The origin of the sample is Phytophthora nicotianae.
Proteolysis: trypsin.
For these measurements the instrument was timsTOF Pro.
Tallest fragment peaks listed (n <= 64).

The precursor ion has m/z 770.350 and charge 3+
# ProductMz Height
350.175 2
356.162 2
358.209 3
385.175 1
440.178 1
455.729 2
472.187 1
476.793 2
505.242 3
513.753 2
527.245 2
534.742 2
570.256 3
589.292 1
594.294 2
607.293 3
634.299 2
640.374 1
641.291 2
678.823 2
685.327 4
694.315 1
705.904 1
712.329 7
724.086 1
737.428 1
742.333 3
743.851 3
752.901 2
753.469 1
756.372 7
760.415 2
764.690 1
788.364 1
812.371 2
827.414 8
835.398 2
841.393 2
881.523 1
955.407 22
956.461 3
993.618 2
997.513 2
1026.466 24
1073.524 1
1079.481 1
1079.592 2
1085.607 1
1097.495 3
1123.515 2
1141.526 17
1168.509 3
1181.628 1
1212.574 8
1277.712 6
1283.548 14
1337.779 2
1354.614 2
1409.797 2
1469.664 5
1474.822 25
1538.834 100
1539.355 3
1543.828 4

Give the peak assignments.
1026.466 is y10; 955.407 is y9; 1141.526 is b11; 1283.548 is y13; 1212.574 is b12; 827.414 is b8; 756.372 is b7; 712.329 is y7; 1469.664 is b15; 685.327 is b6; 1168.509 is y12; 570.256 is y5; 1097.495 is y11; 505.242 is b10-NH3(2+); 641.291 is y6; 513.753 is b10(2+); 1354.614 is b14; 356.162 is y3; 1123.515 is b11-H2O; 764.690 is parent-NH3(3+); 694.315 is y7-H2O; 1079.481 is y11-H2O

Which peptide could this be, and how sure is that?
#1 QDRVDAAAQADAAADQAAVDAHE, 99%

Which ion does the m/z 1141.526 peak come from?
What appears at m/z 1141.526 is b11, namely the first 11 residues (QDRVDAAAQAD), charge 1+.

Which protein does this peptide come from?
Glucosidase II subunit alpha (L914_03087, W2P0H8), residues 203 to 225; it is shared, with other genes numbering 3.